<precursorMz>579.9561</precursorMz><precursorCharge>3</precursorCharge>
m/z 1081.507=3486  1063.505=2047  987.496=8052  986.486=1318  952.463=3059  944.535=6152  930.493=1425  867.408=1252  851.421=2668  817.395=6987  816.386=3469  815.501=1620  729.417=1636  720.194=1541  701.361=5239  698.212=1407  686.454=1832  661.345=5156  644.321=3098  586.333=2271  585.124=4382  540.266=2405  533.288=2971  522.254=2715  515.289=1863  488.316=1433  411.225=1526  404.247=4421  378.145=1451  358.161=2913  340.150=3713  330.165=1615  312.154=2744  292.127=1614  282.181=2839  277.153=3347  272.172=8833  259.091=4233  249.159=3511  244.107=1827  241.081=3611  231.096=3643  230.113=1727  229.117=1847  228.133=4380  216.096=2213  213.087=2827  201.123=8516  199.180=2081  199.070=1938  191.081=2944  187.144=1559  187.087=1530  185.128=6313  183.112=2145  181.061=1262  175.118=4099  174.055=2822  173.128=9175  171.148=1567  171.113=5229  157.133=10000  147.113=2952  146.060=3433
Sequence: EEVVTVETW(kyn)QEGSLK (90%)
PTMs: oxidation to kynurenine on W9; Elemental formula: C75H120N18O29; Calculated monoisotopic mass: 1736.8469 Da; Error: -0.2 ppm; Bond coverage: 9 of 14; Measured neutral mass: 1736.846 Da; Stretches of unproven order: V4-V6, G12-L14
Fragment matches: 147.113 y1; 231.096 a2; 241.081 b2-H2O; 259.091 b2; 330.165 a3; 340.150 b3-H2O; 358.161 b3; 404.247 y4; 515.289 y5-H2O; 533.288 y5; 540.266 b5-H2O; 644.321 y6-NH3; 661.345 y6; 851.421 y7; 952.463 y8; 1063.505 y9-H2O; 1081.507 y9

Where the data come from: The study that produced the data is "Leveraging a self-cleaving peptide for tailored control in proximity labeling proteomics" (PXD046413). The analysed material came from Homo sapiens. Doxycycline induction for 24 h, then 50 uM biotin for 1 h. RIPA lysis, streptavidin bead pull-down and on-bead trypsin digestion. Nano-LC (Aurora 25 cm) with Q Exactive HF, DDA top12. Sample details: material: cells; extract: streptavidin pull-down of biotinylated proteins. The proteins underwent trypsin digestion. For these measurements the instrument was Q Exactive HF. These are deconvoluted peaks, so an ion of higher charge, the precursor included, can appear at its 1+ m/z.